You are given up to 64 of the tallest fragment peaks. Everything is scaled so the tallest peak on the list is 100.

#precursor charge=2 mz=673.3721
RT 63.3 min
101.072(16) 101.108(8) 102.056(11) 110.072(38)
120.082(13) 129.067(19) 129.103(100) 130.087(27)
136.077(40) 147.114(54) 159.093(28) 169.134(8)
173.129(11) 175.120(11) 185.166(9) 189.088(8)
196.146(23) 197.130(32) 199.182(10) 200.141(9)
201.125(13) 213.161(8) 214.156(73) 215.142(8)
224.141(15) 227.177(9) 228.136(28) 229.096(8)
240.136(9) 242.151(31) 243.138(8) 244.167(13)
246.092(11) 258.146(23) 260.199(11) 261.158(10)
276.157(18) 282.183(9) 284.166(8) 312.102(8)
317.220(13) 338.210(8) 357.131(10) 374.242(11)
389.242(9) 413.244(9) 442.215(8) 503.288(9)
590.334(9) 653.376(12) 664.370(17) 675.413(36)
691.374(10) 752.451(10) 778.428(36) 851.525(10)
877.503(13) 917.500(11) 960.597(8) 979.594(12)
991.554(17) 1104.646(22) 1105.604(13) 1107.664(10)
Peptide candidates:
  QILNVSTSENLK (almost certain)
Modified residues: none | Theoretical neutral mass: 1344.7249 Da | Error: +3.5 ppm | Share of listed intensity explained: 35% | Bonds covered: 5 of 11 | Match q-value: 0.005 | Protein match: PCI domain-containing protein (TIF33, Q59TB4) | Residues: 55-66 | Measured neutral mass: 1344.730 Da
Identified fragments: 147.114 = y1 | 260.199 = y2 | 374.242 = y3 | 503.288 = y4 | 242.151 = b2 | 129.103 = y1-H2O | 130.087 = y1-NH3 | 224.141 = b2-H2O | 338.210 = b3-NH3 | 101.072 = a1 | 214.156 = a2 | 664.370 = p-H2O++ | 101.108 = immonium K | 102.056 = immonium E

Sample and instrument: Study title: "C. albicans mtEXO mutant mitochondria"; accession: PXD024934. Organism: Candida albicans. Conditions of this sample: material: isolated mitochondria; extract: FASP trypsin digest. Proteolytic enzyme: trypsin. The instrument was LTQ Orbitrap Elite, and the fragmentation method was HCD.